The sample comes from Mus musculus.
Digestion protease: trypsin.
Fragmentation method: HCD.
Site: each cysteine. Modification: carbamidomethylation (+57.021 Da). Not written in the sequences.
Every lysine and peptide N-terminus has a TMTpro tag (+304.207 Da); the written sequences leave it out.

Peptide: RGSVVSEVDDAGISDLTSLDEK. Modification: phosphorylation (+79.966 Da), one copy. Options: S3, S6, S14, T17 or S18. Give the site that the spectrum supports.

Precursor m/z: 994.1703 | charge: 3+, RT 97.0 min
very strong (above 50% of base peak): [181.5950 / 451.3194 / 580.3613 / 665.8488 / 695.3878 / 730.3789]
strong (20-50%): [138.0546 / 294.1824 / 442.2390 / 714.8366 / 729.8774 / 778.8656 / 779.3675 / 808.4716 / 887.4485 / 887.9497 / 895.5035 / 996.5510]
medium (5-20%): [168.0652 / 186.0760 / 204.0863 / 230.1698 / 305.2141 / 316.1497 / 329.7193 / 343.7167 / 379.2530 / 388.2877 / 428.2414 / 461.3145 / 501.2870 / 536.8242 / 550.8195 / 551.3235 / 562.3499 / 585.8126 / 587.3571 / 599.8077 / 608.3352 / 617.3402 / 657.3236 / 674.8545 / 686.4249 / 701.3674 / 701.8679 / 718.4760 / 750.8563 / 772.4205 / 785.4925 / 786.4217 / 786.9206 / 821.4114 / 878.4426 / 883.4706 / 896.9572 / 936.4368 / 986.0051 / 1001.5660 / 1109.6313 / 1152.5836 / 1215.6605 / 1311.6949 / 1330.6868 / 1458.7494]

The modified site is S3, giving RGS(ph)VVSEVDDAGISDLTSLDEK. Localization to S3 is in line with b5^2 at 442.2390 and b5 at 883.4706; localization to S6 is not. Localization to S3 is in line with b5^2 at 442.2390, b10^2 at 714.8366 and b12^2 at 778.8656; localization to S14 is not. When tested against b10^2 at 714.8366, b12^2 at 778.8656 and y6 at 996.5510, the placement at S3 holds and the placement at T17 does not.

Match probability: 0.99
Peaks accounted for:
294.1824  b3-H3PO4^2
305.2141  cleaved tag
316.1497  int VSE
343.7167  b4-H3PO4^2
442.2390  b5^2
451.3194  y1
461.3145  b1
501.2870  b7-H3PO4^2
550.8195  b8-H3PO4^2
562.3499  y2-H2O
580.3613  y2
587.3571  b3-H3PO4
599.8077  b8^2
608.3352  b9-H3PO4^2
657.3236  b9^2
665.8488  b10-H3PO4^2
686.4249  b4-H3PO4
695.3878  y3
701.3674  b11-H3PO4^2
701.8679  b11-H3PO4^2+i
714.8366  b10^2
729.8774  b12-H3PO4^2
730.3789  b12-H3PO4^2+i
778.8656  b12^2
779.3675  b12^2+i
785.4925  b5-H3PO4
786.4217  b13-H3PO4^2
786.9206  b13-H3PO4^2+i
808.4716  y4
883.4706  b5
887.4485  b15-H3PO4^2
887.9497  b15-H3PO4^2+i
895.5035  y5
936.4368  b15^2
996.5510  y6
1001.5660  b7-H3PO4
1109.6313  y7
1215.6605  b9-H3PO4
1311.6949  y9
1330.6868  b10-H3PO4
1458.7494  b12-H3PO4